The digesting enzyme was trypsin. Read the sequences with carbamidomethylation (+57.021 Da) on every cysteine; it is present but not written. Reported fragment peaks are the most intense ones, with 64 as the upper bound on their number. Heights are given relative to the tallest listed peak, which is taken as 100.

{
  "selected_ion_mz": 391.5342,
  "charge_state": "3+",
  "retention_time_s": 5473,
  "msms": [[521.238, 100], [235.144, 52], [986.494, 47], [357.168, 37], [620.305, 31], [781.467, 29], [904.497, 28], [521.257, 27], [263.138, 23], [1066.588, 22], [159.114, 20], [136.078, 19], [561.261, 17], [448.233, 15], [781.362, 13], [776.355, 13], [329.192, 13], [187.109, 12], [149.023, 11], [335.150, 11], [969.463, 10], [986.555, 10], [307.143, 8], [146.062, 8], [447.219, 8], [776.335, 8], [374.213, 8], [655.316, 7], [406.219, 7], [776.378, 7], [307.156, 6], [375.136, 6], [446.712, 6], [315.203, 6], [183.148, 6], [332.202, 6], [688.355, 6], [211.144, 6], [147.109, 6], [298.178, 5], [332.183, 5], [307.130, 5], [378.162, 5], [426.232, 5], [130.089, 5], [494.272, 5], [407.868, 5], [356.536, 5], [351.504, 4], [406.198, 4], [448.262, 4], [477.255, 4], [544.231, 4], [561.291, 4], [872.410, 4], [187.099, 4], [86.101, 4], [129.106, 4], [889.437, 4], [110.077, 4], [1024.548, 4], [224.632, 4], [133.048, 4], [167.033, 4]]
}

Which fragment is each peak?
447.219 → y4
561.261 → y5 +N
776.355 → y7 +SQ
889.437 → y8 +L
986.494 → y9 +P
187.109 → b2 +SV
130.089 → y1-17
544.231 → y5-17
872.410 → y8-17
969.463 → y9-17
159.114 → a2

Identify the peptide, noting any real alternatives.
SVPLSQNDGQK
Match probability: 98%